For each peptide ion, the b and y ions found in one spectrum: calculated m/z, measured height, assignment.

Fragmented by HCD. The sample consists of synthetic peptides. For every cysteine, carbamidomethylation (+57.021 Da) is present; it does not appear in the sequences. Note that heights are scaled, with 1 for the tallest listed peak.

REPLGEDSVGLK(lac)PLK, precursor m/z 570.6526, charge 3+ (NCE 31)
147.1128/1.00 (y1)
260.1969/0.06 (y2)
277.1583/0.02 (b5 2+)
279.1865/0.02 (y4 2+)
286.1510/0.12 (b2)
335.7285/0.02 (y5 2+)
341.6796/0.16 (b6 2+)
357.2496/0.68 (y3)
364.2393/0.06 (y6 2+)
413.7735/0.08 (y7 2+)
442.7090/0.12 (b8 2+)
492.2433/0.14 (b9 2+)
496.2878/0.43 (b4)
520.7540/0.05 (b10 2+)
553.3093/0.58 (b5)
557.3657/0.32 (y4)
664.3770/0.02 (y12 2+)
670.4498/0.06 (y5)
677.3541/0.04 (b12 2+)
682.3519/0.18 (b6)
727.4713/0.76 (y6)
782.4225/0.10 (b14 2+)
797.3788/0.26 (b7)
826.5397/0.13 (y7)
884.4108/0.31 (b8)
913.5717/0.01 (y8)
983.4792/0.08 (b9)
1028.5986/0.04 (y9)
1040.5007/0.12 (b10)
1153.5848/0.05 (b11)

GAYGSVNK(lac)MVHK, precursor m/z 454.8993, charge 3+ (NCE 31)
129.0659/0.40 (b2)
147.1128/1.00 (y1)
257.6440/0.03 (y4 2+)
284.1717/0.65 (y2)
292.1292/0.11 (b3)
349.1506/0.02 (b4)
414.7234/0.18 (y6 2+)
436.1827/0.01 (b5)
464.2577/0.29 (y7 2+)
507.7737/0.09 (y8 2+)
514.2806/0.09 (y4)
536.2844/0.64 (y9 2+)
617.8161/0.21 (y10 2+)
653.3347/0.03 (y11 2+)
714.3967/0.15 (y5)
828.4396/0.24 (y6)
927.5081/0.02 (y7)
1014.5401/0.02 (y8)
1071.5615/0.05 (y9)

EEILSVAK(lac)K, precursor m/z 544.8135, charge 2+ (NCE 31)
147.1128/0.37 (y1)
259.0925/0.67 (b2)
347.2289/0.29 (y2)
359.2289/0.04 (y6 2+)
372.1765/0.14 (b3)
418.2660/0.37 (y3)
480.2922/0.02 (y8 2+)
485.2606/0.04 (b4)
517.3344/0.27 (y4)
604.3665/1.00 (y5)
671.3610/0.01 (b6)
717.4505/0.68 (y6)
830.5346/0.35 (y7)
942.5142/0.01 (b8)
959.5771/0.02 (y8)

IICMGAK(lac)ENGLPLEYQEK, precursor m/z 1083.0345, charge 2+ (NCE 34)
147.1128/0.09 (y1)
227.1754/0.20 (b2)
276.1554/0.11 (y2)
404.2140/0.14 (y3)
567.2773/0.38 (y4)
696.3199/0.17 (y5)
906.4567/1.00 (y7)
1076.5623/0.11 (y9)
1190.6052/0.14 (y10)
1319.6478/0.14 (y11)

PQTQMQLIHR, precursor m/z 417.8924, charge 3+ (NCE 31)
156.5926/0.05 (y2 2+)
175.1190/1.00 (y1)
213.1346/0.11 (y3 2+)
226.1186/0.18 (b2)
269.6766/0.03 (y4 2+)
312.1779/0.37 (y2)
327.1663/0.09 (b3)
425.2619/0.54 (y3)
455.2249/0.40 (b4)
463.2555/0.02 (y7 2+)
513.7793/0.05 (y8 2+)
538.3460/0.44 (y4)
539.2791/0.01 (b9 2+)
577.8086/0.02 (y9 2+)
586.2654/0.08 (b5)
666.4045/0.18 (y5)
714.3239/0.04 (b6)
797.4451/0.05 (y6)
827.4080/0.03 (b7)
925.5037/0.02 (y7)
1026.5513/0.01 (y8)

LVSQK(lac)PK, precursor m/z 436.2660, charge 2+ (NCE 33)
147.1128/0.07 (y1)
213.1598/0.10 (b2)
244.1656/0.30 (y2)
444.2816/0.21 (y3)
572.3402/0.07 (y4)
659.3723/1.00 (y5)
758.4407/0.25 (y6)

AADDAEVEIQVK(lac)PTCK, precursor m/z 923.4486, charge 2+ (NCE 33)
143.0815/0.09 (b2)
147.1128/1.00 (y1)
258.1085/0.40 (b3)
373.1354/0.32 (b4)
573.2151/0.92 (b6)
672.2835/0.40 (b7)